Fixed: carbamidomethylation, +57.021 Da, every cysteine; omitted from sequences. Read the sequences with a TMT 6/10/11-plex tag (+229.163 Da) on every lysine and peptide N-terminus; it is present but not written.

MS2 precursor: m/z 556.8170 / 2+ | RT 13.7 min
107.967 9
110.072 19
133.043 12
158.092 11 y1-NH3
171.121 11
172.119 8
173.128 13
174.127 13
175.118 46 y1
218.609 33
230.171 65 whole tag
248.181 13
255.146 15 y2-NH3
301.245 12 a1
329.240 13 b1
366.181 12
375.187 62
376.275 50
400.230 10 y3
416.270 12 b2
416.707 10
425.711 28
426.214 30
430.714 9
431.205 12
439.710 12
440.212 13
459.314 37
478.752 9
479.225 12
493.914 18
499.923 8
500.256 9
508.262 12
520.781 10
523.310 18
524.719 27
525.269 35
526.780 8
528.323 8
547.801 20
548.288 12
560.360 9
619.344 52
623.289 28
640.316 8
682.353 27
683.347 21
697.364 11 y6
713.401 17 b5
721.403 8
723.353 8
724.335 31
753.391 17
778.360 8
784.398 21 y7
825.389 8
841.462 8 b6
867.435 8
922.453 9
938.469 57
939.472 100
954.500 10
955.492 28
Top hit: VSPAEQPR
How sure: 99%
Close rivals: none in contention
Calculated mass: 1111.6189 Da; Error: +0.5 ppm; Explained intensity: 19%; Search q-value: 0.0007; Source protein: F-box protein 33 (Fbxo33, A0A8I6ADZ5)

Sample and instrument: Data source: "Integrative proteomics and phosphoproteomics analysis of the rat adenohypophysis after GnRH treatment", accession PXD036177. The sample originates from Rattus norvegicus. Experimental condition: material: adenohypophysis; multiplexed conditions: negative control and GnRH (gonadorelin) treated. The sample was digested using trypsin. Recorded with HCD fragmentation (instrument: Q Exactive HF).